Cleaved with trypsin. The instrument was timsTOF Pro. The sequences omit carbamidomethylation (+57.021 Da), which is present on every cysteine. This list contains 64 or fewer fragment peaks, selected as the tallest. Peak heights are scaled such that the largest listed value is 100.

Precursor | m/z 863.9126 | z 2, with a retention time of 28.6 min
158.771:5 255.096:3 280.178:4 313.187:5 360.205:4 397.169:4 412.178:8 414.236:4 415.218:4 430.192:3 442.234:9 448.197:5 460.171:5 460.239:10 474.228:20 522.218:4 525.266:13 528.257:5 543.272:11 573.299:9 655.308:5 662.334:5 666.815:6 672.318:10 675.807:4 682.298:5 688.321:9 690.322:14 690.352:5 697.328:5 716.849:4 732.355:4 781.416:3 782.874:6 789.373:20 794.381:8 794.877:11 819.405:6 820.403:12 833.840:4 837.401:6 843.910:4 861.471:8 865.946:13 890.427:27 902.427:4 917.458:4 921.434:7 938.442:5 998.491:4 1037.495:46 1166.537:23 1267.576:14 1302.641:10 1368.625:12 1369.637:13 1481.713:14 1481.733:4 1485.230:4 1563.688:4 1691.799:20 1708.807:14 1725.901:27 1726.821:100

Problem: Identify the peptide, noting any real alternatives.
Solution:
#1 SGTITTEFTTDVDSPR, 99%

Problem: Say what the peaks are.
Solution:
b5-18 442.234
b5 460.239
y4 474.228
b6-18 543.272
y5 573.299
a7 662.334
b7-18 672.318
y12-18^2+ 675.807
y6 688.321
b7 690.322
y13-18^2+ 732.355
y14-18^2+ 782.874
y7 789.373
y15^2+ 820.403
b8 837.401
y8 890.427
b9 938.442
y9 1037.495
y10 1166.537
y11 1267.576
b13 1368.625
b13 13C 1369.637
y13 1481.713
prec 1726.821

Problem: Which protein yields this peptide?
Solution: Zmp:0000000846 (GSONMT00062358001, A0A060XDH3, Oncorhynchus mykiss), residues 2141 to 2156 (shared; other genes: 3).

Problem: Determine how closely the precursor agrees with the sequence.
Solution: m/z calculated: 863.9101. Resulting error: +2.8 ppm.

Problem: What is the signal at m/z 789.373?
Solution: The signal at m/z 789.373 corresponds to y7, namely the last 7 residues (TDVDSPR), charge 1+.

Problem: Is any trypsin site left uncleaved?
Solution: No site was missed.